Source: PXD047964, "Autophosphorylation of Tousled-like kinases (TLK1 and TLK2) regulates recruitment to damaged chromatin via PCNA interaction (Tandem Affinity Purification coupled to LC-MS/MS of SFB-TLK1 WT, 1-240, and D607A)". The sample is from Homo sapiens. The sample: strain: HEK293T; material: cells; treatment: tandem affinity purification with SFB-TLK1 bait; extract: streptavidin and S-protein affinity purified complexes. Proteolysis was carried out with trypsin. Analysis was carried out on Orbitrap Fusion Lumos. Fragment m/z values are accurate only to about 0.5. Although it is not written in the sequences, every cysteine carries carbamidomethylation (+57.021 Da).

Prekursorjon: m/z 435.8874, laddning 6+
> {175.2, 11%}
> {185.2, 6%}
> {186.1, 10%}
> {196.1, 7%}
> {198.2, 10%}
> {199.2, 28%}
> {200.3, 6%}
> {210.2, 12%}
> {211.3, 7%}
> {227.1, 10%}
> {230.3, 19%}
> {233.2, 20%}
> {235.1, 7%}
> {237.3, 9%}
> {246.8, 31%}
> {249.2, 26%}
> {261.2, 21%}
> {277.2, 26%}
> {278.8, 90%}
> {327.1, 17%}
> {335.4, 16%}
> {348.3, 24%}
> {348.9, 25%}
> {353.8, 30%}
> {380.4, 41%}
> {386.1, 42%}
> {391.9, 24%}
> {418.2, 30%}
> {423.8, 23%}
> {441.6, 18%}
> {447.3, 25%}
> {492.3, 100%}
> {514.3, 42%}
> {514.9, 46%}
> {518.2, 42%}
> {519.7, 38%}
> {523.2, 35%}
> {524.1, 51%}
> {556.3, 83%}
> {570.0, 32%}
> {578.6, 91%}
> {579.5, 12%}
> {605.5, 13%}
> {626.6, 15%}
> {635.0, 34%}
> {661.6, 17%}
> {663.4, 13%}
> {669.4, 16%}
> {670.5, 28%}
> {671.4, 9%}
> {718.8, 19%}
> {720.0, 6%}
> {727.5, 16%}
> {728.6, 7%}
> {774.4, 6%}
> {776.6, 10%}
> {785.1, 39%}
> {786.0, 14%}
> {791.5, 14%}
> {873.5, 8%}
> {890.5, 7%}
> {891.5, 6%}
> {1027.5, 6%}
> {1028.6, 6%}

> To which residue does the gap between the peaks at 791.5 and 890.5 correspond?
The residue mass of valine (V) is 99.1, which matches the gap of 99.0.

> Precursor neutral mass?
Evaluating 6 × (m/z − 1.00728) gives 2609.281 Da.

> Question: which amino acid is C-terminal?
Arginine (R).

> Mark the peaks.
- 578.6: b(9)^2
- 278.8: y(4)^2
- 556.3: y(4)
- 514.3: b(8)^2
- 785.1: b(13)^2 or y(19)^3
- 635.0: b(10)^2
- 670.5: b(11)^2
- 447.3: b(11)^3
- 391.9: y(6)^2
- 423.8: b(10)^3
- 230.3: y(3)^2 or a(2)
- 335.4: y(5)^2
- 669.4: y(5)
- 727.5: b(12)^2
- 791.5: b(6)
- 175.2: y(1)
- 873.5: b(7)-NH3
- 890.5: b(7)
- 1027.5: b(8)
- 774.4: b(6)-NH3

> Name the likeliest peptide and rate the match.
KEDRFDVHQLANDPYLLPHM[+15.9949]R
Conf.: firm, 98%
Lower-ranked matches: -